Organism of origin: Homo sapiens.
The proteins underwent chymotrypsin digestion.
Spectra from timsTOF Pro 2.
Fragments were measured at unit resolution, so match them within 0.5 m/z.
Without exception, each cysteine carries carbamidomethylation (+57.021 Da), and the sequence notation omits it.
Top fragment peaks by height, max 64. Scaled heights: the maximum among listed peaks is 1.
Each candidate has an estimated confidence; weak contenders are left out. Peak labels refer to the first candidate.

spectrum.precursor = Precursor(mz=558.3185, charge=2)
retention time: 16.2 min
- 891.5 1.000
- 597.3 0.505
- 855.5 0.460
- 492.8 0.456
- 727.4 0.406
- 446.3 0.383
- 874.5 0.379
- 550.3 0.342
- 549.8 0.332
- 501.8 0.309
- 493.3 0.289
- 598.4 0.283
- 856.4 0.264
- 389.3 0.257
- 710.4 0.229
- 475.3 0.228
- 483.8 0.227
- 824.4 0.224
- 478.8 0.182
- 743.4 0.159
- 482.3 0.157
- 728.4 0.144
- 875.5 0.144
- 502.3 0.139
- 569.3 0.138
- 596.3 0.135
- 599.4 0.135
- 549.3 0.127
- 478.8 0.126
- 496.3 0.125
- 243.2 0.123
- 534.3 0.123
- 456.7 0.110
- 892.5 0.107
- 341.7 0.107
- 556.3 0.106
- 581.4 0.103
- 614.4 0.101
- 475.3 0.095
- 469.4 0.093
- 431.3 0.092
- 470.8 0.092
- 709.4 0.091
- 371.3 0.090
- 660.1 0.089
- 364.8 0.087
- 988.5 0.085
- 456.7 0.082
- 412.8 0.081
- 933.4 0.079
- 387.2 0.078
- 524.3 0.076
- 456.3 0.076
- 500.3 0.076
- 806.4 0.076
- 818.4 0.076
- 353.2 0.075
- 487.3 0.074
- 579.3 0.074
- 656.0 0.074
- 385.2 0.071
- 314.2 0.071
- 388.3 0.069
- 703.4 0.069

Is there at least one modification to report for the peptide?
Modifications to report: none.

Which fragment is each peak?
389.3 [y3]; 874.5 [y7]; 371.3 [b3]; 727.4 [b6]; 855.5 [b7]; 492.8 [b8++]; 243.2 [y2-H2O]; 500.3 [y4-H2O]; 353.2 [b3-H2O]; 482.3 [b4-NH3]; 581.4 [b5-NH3]; 709.4 [b6-H2O]; 710.4 [b6-NH3]; 549.3 [precursor-H2O++]; 875.5 [y7 iso1]

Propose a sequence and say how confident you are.
- KLEQVEKEL	0.99

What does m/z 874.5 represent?
Identity of m/z 874.5: y7 - the last 7 residues (EQVEKEL), charge 1+.

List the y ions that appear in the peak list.
y3 and y7.

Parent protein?
ATP synthase peripheral stalk subunit OSCP, mitochondrial (ATP5PO, P48047), residues 54 to 62.

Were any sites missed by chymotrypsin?
It contains 1, located after L2.